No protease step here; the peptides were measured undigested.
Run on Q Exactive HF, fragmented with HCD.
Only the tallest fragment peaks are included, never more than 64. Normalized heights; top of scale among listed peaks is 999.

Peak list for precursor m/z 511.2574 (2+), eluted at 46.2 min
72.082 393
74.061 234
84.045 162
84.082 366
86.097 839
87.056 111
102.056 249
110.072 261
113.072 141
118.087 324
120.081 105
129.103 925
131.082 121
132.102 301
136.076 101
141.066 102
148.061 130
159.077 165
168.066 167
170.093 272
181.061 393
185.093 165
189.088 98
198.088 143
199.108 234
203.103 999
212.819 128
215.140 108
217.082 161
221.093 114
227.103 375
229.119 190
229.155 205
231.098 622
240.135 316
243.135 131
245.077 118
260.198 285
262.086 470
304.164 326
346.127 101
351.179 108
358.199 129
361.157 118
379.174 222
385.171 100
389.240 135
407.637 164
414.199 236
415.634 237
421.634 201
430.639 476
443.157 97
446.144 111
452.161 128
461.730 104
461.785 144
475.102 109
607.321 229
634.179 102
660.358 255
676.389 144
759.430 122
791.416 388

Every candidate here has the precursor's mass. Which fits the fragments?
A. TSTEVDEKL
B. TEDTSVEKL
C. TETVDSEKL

B fits best. Tally of matched b and y ions: 4 for A, 7 for B and 5 for C.

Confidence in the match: confident, 99%
Assignments: 72.082 is imm. V | 74.061 is a1 | 84.045 is imm. E-H2O | 84.082 is imm. K-NH3 | 86.097 is imm. L/I | 102.056 is imm. E | 132.102 is y1 | 203.103 is a2 | 231.098 is b2 | 260.198 is y2 | 346.127 is b3 | 389.240 is y3 | 676.389 is y6 | 791.416 is y7